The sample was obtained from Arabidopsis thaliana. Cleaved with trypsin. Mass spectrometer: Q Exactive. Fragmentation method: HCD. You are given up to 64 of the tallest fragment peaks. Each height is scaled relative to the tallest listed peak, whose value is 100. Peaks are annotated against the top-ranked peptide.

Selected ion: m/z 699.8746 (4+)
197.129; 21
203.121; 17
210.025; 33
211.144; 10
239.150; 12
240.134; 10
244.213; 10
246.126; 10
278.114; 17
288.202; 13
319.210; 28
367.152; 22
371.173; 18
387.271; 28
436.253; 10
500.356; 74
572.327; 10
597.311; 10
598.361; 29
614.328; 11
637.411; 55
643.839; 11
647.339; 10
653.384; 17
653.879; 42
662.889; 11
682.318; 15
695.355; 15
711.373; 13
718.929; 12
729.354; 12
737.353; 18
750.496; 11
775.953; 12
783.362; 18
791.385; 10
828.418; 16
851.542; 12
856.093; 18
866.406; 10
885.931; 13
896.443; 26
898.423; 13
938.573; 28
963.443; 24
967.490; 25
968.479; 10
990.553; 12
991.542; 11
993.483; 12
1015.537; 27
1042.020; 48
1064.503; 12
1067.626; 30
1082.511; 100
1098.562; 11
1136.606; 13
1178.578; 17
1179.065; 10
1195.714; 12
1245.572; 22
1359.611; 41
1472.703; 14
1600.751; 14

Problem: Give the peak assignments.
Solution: y2 +LR (288.202), y3 +V (387.271), y4 +L (500.356), y5 +H (637.411), y5 2+ (319.210), y6 +L (750.496), y7 +T (851.542), y8 +S (938.573), y9 +E (1067.626), y10 +K (1195.714), y10 2+ (598.361), y12 2+ +IQ (718.929), y14 3+ +YD (572.327), y22 4+ (643.839), b6 (682.318), b7 +T (783.362), b8 +L (896.443), b9 +A (967.490), b10 +D (1082.511), b11 +Y (1245.572), b13 2+ +DI (737.353), y11-H2O 2+ (653.384), y11-NH3 2+ (653.879), b10-H2O (1064.503), a2 (197.129), precursor-H2O 4+ (695.355)

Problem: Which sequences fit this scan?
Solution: (-17.03)-QLEDGRTLADYDIQKESTLHLVLR
Est. probability: 90%